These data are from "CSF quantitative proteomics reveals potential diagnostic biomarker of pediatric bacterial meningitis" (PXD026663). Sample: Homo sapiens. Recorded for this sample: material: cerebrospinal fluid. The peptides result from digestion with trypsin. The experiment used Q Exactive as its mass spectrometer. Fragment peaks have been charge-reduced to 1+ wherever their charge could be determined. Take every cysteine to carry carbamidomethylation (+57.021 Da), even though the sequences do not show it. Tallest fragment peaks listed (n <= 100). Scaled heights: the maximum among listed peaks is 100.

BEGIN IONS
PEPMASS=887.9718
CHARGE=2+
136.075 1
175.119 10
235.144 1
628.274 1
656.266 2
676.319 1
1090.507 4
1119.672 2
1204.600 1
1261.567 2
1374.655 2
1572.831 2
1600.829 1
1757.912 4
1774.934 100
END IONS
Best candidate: YVGGQEHFAHLLILR with a sodium ion in place of a proton (+21.982 Da) (unlocalised)
Estimated probability: 40%
Neutral mass: 1773.929 Da
Interpreted peaks: 1774.934 -> precursor+, 175.119 -> y1+, 1261.567 -> b11+, 1572.831 -> a14+, 1119.672 -> y9+, 1374.655 -> b12+, 656.266 -> b6+, 136.075 -> Imm-Y, 628.274 -> a6+, 235.144 -> a2+, 1600.829 -> b14+